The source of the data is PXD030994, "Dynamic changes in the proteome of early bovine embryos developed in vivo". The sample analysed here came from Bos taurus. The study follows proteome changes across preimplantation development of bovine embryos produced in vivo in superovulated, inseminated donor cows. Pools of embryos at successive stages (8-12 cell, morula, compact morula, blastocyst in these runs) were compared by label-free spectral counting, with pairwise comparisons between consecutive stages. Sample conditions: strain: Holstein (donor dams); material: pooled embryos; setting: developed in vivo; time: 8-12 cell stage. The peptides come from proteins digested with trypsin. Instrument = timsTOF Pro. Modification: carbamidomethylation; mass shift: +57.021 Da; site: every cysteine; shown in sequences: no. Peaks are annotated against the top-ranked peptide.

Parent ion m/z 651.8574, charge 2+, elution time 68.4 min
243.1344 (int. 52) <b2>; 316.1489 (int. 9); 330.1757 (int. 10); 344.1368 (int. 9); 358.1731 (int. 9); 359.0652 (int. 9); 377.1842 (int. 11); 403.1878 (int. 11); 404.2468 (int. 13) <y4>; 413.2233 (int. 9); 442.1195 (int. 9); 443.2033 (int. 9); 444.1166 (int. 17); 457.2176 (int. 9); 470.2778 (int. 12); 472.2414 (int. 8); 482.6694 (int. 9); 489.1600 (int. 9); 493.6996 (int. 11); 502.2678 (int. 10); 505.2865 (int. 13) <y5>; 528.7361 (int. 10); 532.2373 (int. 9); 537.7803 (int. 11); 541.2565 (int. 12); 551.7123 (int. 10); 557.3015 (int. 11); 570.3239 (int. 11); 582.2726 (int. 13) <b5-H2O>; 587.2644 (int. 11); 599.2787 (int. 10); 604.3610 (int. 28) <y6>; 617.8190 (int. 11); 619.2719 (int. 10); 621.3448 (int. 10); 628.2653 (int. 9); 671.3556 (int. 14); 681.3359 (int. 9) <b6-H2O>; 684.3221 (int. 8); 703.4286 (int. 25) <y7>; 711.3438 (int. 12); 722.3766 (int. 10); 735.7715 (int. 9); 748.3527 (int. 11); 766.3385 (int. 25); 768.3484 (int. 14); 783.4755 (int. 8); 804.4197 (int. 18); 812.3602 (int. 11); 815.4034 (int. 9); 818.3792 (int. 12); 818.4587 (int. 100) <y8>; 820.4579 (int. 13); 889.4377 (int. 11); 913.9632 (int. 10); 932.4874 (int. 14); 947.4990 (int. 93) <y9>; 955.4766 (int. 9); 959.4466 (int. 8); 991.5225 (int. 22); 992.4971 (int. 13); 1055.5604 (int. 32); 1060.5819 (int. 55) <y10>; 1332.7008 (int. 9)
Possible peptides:
  EILEDVVTSAVK, near certain, 99%
Modifications: none | Formula: C57H99N13O21 | Calculated mass: 1301.7078 Da | Precursor error: -5.8 ppm | Source protein: ADP ribosylation factor guanine nucleotide exchange factor 2 (ARFGEF2, A0AAA9SU45) | Protein positions: 290-301